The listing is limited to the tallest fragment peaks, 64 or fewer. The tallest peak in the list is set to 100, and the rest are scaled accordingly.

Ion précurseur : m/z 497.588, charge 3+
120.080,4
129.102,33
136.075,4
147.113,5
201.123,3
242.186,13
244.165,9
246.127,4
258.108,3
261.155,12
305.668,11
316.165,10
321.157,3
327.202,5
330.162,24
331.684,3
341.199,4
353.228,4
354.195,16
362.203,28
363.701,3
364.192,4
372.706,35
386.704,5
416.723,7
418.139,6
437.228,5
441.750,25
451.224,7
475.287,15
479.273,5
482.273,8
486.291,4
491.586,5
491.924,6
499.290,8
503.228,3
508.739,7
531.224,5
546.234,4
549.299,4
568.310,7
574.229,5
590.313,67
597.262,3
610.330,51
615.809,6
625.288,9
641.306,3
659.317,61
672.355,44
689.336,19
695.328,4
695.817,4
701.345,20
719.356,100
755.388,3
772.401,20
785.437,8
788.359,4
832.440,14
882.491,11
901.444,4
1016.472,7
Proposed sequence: LKAGEC[+57.0215]IEDITNK
Reliability: 0.99
PTMs: carbamidomethylation on C6
Elemental formula: C62H107N17O23S
Explained intensity: 61%
Bond coverage: 10 of 12
Observed mass: 1489.742 Da
Stretches of unproven order: A3-E5
Annotation:
120.080,4 = ?
129.102,33 = y1-18
136.075,4 = ?
147.113,5 = y1
201.123,3 = ?
242.186,13 = b2
244.165,9 = ?
246.127,4 = ?
258.108,3 = int. AGE
261.155,12 = y2
305.668,11 = ?
316.165,10 = ?
321.157,3 = b6-18(2+)
327.202,5 = ?
330.162,24 = b6(2+)
331.684,3 = ?
341.199,4 = ?
353.228,4 = ?
354.195,16 = ?
362.203,28 = y3
363.701,3 = ?
364.192,4 = ?
372.706,35 = ?
386.704,5 = b7(2+)
416.723,7 = y7(2+)
418.139,6 = int. AGEC[+57.0215]
437.228,5 = ?
441.750,25 = ?
451.224,7 = b8(2+)
475.287,15 = y4
479.273,5 = ?
482.273,8 = ?
486.291,4 = ?
491.586,5 = prec-18(3+)
491.924,6 = prec-18(3+) iso1
499.290,8 = b5
503.228,3 = ?
508.739,7 = b9(2+)
531.224,5 = ?
546.234,4 = ?
549.299,4 = ?
568.310,7 = ?
574.229,5 = ?
590.313,67 = y5
597.262,3 = ?
610.330,51 = ?
615.809,6 = b11(2+)
625.288,9 = y11(2+)
641.306,3 = b6-18
659.317,61 = b6
672.355,44 = ?
689.336,19 = y12(2+)
695.328,4 = ?
695.817,4 = ?
701.345,20 = y6-18
719.356,100 = y6
755.388,3 = ?
772.401,20 = b7
785.437,8 = ?
788.359,4 = ?
832.440,14 = y7
882.491,11 = ?
901.444,4 = b8
1016.472,7 = b9

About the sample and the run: Sample details: run type: standard. For these spectra the fragmentation method was HCD. Sample: chemically synthesised peptides.